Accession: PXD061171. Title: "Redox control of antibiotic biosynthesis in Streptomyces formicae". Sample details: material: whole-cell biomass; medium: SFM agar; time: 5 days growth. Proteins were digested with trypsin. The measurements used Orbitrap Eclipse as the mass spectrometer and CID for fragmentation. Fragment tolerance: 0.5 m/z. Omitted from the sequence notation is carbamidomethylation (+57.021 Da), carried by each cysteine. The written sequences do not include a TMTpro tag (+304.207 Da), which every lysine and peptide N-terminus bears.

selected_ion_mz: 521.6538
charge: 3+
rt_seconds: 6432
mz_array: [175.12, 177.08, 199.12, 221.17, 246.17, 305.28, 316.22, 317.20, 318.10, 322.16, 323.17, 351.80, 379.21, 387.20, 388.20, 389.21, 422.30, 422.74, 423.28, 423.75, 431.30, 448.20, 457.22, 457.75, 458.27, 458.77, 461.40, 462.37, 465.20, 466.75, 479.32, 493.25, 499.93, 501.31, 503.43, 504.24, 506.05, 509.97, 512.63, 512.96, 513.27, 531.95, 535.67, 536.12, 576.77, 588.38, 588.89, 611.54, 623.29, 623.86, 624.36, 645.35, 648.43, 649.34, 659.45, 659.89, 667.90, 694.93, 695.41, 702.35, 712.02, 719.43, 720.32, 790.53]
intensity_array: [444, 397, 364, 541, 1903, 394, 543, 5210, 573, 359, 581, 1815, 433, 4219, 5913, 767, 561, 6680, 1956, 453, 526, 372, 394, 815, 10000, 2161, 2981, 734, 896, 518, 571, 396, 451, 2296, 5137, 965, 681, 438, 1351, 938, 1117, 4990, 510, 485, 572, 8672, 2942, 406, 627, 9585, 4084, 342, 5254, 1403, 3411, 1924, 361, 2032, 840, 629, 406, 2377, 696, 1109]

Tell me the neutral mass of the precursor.
1561.940 Da, from (m/z − 1.00728) × 3.

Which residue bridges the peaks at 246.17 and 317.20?
A gap of 71.03 fits alanine (A), residue mass 71.04.

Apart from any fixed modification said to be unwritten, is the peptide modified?
No, none to report.

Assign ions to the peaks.
| m/z | ion |
|---|---|
| 175.12 | y1 |
| 246.17 | y2 |
| 317.20 | y3 |
| 388.20 | y4 |
| 389.21 | y4+i |
| 422.74 | b7(2+) |
| 431.30 | y9(2+) |
| 458.27 | b8(2+) |
| 466.75 | y10(2+) |
| 501.31 | y5 |
| 531.95 | b9(2+) |
| 588.38 | b10(2+) |
| 623.86 | b11(2+) |
| 648.43 | y6 |
| 649.34 | y6+i |
| 659.45 | b12(2+) |
| 694.93 | b13(2+) |
| 719.43 | y7 |
| 720.32 | y7+i |
| 790.53 | y8 |

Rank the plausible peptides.
AALAAAAAFLAAAR
Confidence: probable